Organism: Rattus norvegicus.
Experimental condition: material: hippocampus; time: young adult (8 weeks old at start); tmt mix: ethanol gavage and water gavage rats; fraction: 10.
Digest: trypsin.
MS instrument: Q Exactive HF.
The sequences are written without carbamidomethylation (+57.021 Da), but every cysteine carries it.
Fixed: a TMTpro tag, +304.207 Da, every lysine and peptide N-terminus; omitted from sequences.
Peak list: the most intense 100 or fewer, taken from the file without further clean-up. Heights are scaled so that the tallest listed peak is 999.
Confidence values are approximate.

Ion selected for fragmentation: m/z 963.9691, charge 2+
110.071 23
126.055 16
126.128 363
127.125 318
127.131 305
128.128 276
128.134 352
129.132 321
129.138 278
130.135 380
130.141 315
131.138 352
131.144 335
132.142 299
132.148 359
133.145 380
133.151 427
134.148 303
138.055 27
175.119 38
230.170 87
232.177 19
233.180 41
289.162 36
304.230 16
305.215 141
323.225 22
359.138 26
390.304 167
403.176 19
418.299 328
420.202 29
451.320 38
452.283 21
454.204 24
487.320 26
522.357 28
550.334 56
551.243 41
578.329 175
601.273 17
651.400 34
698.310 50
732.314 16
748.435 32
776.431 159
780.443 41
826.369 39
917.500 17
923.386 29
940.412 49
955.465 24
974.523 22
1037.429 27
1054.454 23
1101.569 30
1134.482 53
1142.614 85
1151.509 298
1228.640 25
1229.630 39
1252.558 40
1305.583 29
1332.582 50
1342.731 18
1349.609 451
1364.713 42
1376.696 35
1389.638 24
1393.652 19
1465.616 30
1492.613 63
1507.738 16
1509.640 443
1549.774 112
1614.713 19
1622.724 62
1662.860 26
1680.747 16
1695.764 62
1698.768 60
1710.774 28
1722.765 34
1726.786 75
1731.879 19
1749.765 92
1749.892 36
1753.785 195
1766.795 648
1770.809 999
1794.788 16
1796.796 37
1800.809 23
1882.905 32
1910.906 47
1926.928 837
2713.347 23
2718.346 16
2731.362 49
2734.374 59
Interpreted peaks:
126.128 → reporter ion
127.125 → reporter ion
127.131 → reporter ion
128.128 → reporter ion
128.134 → reporter ion
129.132 → reporter ion
129.138 → reporter ion
130.135 → reporter ion
130.141 → reporter ion
131.138 → reporter ion
131.144 → reporter ion
132.142 → reporter ion
132.148 → reporter ion
133.145 → reporter ion
133.151 → reporter ion
134.148 → reporter ion
175.119 → y_1
289.162 → y_3
305.215 → tag ion
359.138 → internal CPT
390.304 → a_1
403.176 → y_4-17
418.299 → b_1
420.202 → y_4
454.204 → internal PNNQ
550.334 → a_2
551.243 → y_5
578.329 → b_2
601.273 → internal PNNQF
698.310 → y_6
732.314 → internal PNNQFM
748.435 → a_4
776.431 → b_4
826.369 → y_7
923.386 → y_8-17
940.412 → y_8
955.465 → parent-17^2
1037.429 → y_9-17
1054.454 → y_9
1101.569 → b_7
1134.482 → y_10-17
1151.509 → y_10
1229.630 → b_8
1252.558 → y_11
1332.582 → y_12-17
1349.609 → y_12
1376.696 → b_9
1492.613 → y_13-17
1507.738 → b_10
1509.640 → y_13
1926.928 → parent
Top hit: ICPTPNNQFMMGGR
Est. probability: 99%
Runners-up: none
Modified residues: only the fixed ones; Elemental formula: C75[13C]7H132N22[15N]2O23S3; Theoretical neutral mass: 1925.9235 Da; Precursor mass error: +0.1 ppm; Cleavages seen: 12 of 13; Source protein: Ras GTPase-activating protein 1 (Rasa1, P50904); Position in protein: 392-405; Organism: Rattus norvegicus; Measured neutral mass: 1925.924 Da